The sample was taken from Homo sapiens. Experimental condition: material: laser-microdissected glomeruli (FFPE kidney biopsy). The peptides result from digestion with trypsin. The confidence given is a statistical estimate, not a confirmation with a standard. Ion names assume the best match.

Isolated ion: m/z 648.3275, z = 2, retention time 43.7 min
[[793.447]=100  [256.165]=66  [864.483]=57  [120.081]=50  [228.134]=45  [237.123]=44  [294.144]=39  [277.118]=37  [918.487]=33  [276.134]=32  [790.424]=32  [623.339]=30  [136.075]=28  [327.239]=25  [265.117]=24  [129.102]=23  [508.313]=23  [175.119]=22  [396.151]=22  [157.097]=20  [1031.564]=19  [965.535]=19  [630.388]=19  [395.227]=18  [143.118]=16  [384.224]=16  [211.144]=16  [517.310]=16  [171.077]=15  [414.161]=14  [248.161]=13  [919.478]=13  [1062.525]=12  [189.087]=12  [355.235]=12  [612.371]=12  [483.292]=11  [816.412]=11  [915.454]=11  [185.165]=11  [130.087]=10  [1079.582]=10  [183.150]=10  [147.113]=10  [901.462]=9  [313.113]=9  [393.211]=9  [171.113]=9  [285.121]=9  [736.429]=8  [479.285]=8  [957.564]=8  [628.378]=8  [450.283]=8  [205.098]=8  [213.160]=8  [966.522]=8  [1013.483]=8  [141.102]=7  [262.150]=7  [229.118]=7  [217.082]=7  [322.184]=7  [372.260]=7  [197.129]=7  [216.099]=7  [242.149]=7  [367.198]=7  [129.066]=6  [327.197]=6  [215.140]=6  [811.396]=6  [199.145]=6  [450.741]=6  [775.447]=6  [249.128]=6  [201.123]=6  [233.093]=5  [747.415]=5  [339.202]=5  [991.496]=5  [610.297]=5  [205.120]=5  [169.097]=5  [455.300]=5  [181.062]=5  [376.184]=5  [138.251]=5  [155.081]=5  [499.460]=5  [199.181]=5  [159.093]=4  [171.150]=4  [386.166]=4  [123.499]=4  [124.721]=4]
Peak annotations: none made
Top hit: unassigned